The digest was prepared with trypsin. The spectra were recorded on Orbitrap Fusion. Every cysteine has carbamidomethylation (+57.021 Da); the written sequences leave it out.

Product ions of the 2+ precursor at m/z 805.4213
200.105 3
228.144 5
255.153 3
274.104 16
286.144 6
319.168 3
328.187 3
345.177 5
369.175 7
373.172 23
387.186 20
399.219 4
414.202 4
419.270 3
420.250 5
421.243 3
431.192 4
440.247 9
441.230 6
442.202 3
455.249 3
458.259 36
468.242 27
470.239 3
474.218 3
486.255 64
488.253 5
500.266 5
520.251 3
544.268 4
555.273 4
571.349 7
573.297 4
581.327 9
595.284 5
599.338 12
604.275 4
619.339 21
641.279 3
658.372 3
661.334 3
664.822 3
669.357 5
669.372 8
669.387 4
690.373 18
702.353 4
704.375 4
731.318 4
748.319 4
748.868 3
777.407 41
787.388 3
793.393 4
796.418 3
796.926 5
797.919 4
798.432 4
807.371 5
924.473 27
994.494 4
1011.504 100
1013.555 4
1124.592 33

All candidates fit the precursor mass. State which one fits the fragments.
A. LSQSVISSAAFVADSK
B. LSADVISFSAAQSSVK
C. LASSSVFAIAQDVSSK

B: LSADVISFSAAQSSVK.

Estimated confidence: 0.99
Explained peaks: internal SAD at 274.104, internal DVI at 328.187, b4-H2O at 369.175, internal SADV at 373.172, b4 at 387.186, a5 at 458.259, b5-H2O at 468.242, b5 at 486.255, b6-H2O at 581.327, b6 at 599.338, y6 at 619.339, y13-NH3++ at 661.334, y7 at 690.373, y8 at 777.407, parent-H2O++ at 796.418, parent-H2O++ 13C at 796.926, y9 at 924.473, y10 at 1011.504, y11 at 1124.592